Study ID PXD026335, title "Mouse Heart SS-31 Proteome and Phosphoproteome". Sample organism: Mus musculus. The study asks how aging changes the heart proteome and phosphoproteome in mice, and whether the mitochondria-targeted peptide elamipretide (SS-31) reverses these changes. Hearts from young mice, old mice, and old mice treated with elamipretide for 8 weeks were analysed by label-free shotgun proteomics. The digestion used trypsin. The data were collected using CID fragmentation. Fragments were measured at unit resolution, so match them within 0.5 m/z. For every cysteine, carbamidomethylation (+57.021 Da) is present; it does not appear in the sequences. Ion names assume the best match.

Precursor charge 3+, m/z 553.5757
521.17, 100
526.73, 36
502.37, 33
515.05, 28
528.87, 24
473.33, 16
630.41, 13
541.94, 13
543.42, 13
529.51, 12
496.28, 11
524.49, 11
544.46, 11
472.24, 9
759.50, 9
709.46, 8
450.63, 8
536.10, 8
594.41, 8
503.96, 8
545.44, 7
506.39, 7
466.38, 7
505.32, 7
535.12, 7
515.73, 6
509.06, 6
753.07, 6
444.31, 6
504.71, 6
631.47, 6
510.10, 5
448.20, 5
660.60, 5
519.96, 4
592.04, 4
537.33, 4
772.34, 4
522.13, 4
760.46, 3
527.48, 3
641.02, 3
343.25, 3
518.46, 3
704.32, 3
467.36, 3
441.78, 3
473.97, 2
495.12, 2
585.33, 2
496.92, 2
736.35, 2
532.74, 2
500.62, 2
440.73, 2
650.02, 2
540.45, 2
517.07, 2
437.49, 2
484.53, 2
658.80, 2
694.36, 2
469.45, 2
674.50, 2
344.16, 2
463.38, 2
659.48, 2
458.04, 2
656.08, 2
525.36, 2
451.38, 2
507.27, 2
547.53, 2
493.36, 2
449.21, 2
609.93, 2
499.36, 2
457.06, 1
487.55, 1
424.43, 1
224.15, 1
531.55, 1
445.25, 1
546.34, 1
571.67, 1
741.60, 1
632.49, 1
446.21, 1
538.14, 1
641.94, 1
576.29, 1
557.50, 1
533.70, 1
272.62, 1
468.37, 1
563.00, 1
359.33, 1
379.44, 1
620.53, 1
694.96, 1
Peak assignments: 343.25 is y3+ | 472.24 is y4+ | 543.42 is y5+ | 630.41 is y6+ | 759.50 is y7+ | 709.46 is y12++ | 473.33 is y12+++ | 772.34 is b7+ | 515.05 is b9++ | 448.20 is b5-H3PO4+ | 466.38 is b9-H3PO4++ | 502.37 is y13+++ or y14-H3PO4+++ | 521.17 is precursor-H3PO4+++ | 449.21 is b5-H3PO4+ isotope | 631.47 is y6+ isotope | 760.46 is y7+ isotope
Call: GPSHS[Phospho]PEKESAEAPR 95%
Formula: C65H104N21O28P
Theoretical neutral mass: 1657.7097 Da
Error: -2.7 ppm
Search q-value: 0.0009
Taxon: Mus musculus